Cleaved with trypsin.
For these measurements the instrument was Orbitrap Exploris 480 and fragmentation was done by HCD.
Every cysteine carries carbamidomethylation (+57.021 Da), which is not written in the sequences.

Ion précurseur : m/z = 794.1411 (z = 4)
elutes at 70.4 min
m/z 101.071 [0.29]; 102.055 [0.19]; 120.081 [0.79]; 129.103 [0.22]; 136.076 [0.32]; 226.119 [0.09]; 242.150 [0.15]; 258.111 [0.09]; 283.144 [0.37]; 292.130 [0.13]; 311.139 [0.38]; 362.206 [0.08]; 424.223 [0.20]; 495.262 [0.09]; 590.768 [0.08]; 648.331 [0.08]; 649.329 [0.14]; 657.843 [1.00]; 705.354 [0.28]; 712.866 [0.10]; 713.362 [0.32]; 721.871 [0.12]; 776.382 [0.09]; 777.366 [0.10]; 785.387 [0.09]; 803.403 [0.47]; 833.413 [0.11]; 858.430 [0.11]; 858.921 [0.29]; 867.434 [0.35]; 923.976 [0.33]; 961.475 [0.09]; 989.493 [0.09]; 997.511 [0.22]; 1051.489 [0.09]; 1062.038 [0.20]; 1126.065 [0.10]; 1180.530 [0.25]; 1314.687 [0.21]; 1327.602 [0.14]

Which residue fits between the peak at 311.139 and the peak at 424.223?
The observed gap, 113.084, agrees with the residue mass of leucine or isoleucine (L/I), 113.084.

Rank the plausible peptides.
FYLAGNQEQEFLQYQPQKQQGGTQSQK - very high

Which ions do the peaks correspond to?
101.071: imm Q
102.055: imm E
120.081: imm F
129.103: y1-H2O
136.076: imm Y
226.119: int. QP
242.150: int. LQ
258.111: int. QE
283.144: a2
292.130: int. QY
311.139: b2
362.206: y3
424.223: b3
495.262: b4
648.331: y6
649.329: y12-NH3(2+)
657.843: y12(2+)
705.354: y7
712.866: y13-H2O(2+)
713.362: y13-NH3(2+)
721.871: y13(2+)
776.382: b7-H2O
777.366: b7-NH3
803.403: y14(2+)
833.413: y8
858.430: y15-H2O(2+)
858.921: y15-NH3(2+)
867.434: y15(2+)
923.976: y16(2+)
961.475: y9
997.511: y17(2+)
1051.489: b9
1062.038: y18(2+)
1126.065: y19(2+)
1180.530: b10
1314.687: y12
1327.602: b11

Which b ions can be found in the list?
b2, b3, b4, b9, b10 and b11.

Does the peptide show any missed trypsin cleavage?
The number of missed sites is 1: after K18.

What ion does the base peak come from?
Ion: y12(2+). m/z: 657.843. Corresponds to the last 12 residues (PQKQQGGTQSQK), charge 2+.

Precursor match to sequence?
The theoretical m/z is 794.1376, which gives an error of +4.4 ppm.